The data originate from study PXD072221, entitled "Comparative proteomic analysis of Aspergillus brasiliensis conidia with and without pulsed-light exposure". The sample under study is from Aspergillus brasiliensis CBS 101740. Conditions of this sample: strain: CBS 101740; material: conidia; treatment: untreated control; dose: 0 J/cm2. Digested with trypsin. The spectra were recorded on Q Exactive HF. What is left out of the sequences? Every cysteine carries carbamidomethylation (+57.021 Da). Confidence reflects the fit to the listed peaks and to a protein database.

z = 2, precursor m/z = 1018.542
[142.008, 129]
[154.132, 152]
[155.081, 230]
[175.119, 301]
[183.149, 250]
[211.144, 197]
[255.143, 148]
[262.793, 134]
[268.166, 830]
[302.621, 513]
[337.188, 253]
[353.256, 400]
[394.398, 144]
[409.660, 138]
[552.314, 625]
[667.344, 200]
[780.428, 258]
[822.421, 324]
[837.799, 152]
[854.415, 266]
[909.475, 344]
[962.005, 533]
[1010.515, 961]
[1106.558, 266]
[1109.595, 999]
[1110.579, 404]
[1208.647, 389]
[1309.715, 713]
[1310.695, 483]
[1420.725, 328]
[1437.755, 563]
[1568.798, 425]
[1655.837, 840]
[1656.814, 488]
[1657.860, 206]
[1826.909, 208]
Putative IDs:
- LPGLSMQTVVTELDLTYR, 99%
Mods: none
Calculated mass: 2035.0660 Da
Intensity explained: 68%
Protein match: Glucose-6-phosphate 1-dehydrogenase (ASPBRDRAFT_37954, A0A1L9UVB2)
Residues: 381-398
Organism: Aspergillus brasiliensis
Peak labels:
ion	m/z
y1	175.119
y4	552.314
y5	667.344
y6	780.428
y7	909.475
y8	1010.515
y9	1109.595
y10	1208.647
y11	1309.715
y12	1437.755
y13	1568.798
y14	1655.837
y17++	962.005
b2	211.144
b3	268.166
y12-NH3	1420.725
b11-NH3	1110.579
a2	183.149
internal PG	155.081